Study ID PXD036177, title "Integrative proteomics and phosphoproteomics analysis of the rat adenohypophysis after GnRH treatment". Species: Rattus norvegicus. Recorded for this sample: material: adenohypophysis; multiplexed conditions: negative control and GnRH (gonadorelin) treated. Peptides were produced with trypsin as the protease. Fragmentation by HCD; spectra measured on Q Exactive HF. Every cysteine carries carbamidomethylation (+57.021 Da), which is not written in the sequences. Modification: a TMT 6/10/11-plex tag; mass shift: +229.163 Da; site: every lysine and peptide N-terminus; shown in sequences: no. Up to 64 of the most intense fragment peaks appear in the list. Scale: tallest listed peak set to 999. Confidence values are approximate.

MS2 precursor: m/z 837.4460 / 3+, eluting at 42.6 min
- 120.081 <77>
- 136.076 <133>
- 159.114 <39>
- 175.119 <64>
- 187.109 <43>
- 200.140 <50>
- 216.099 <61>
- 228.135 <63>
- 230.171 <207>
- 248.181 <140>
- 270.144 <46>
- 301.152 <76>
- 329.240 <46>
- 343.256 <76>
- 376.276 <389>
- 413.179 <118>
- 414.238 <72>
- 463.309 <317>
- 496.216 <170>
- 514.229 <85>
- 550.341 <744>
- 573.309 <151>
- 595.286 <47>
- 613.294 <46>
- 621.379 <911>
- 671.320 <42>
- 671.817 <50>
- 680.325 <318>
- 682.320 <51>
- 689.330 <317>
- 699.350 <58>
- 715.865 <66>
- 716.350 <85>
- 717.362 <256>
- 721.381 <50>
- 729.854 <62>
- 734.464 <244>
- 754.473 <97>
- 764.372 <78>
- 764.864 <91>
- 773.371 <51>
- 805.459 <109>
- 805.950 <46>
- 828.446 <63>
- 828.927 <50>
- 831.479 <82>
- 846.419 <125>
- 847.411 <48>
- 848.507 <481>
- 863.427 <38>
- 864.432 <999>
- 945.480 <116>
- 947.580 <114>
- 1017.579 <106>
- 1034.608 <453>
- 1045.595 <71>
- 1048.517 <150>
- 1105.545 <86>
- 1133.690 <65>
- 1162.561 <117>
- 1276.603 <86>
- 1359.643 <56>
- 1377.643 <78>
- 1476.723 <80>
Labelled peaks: 120.081: imm F, 159.114: int(VS-CO), 187.109: int(VS), 200.140: int(NL-CO), 216.099: int(NT), 228.135: int(NL), 230.171: whole tag, 301.152: int(SVN), 329.240: b1, 376.276: y1, 413.179: int(PSGGN), 414.238: int(SVNL), 463.309: y2, 514.229: int(PSGGNT), 550.341: y3, 573.309: b3, 621.379: y4, 699.350: b5-H2O, 717.362: b5, 734.464: y5, 831.479: y6-NH3, 846.419: b6-H2O, 848.507: y6, 864.432: b6, 947.580: y7, 1017.579: y8-NH3, 1034.608: y8, 1048.517: b8, 1105.545: b9, 1162.561: b10, 1276.603: b11, 1359.643: b12-H2O, 1377.643: b12, 1476.723: b13
Putative IDs:
1. VEDGSFPSGGNTVSVNLASSK 99%
Mods: only the fixed ones
Precursor error: +3.8 ppm
Intensity explained: 72%
From protein: ENAH, actin regulator (Enah, A0A8I6GMP8)
Protein positions: 644-664